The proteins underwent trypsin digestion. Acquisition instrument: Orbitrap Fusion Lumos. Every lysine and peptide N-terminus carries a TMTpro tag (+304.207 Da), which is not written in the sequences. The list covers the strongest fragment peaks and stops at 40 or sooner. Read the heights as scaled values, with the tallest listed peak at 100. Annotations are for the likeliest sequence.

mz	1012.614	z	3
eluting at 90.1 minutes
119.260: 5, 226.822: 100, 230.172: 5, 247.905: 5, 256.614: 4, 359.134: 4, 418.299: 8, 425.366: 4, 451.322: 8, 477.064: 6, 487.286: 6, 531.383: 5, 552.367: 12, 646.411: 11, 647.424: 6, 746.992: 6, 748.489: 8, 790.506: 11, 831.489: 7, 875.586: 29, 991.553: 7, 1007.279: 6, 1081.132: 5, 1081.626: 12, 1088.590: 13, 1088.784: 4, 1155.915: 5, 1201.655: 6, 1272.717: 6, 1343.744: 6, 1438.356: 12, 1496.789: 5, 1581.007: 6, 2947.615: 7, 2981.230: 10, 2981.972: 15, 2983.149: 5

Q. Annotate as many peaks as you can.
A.
y1 +K: 451.322
y2 +T: 552.367
y5 +PLI: 875.586
y8++ +GQK: 746.992
y9++ +S: 790.506
b1 +L: 418.299
b2 +L: 531.383
b3 +D: 646.411
b5 +NA: 831.489
b8 +AAD: 1088.590
b10 +LA: 1272.717
b11 +A: 1343.744
b16++: 1081.132
b16++ iso1: 1081.626

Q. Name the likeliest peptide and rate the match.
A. LLDNAAADLAAISGQKPLITK
Probability correct: 99%

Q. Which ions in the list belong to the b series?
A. b1, b2, b3, b5, b8, b10, b11 and b16.

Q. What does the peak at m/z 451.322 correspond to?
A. mz=451.322; ion=y1; description=the last residue (K), charge 1+

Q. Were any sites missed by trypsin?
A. No site was missed.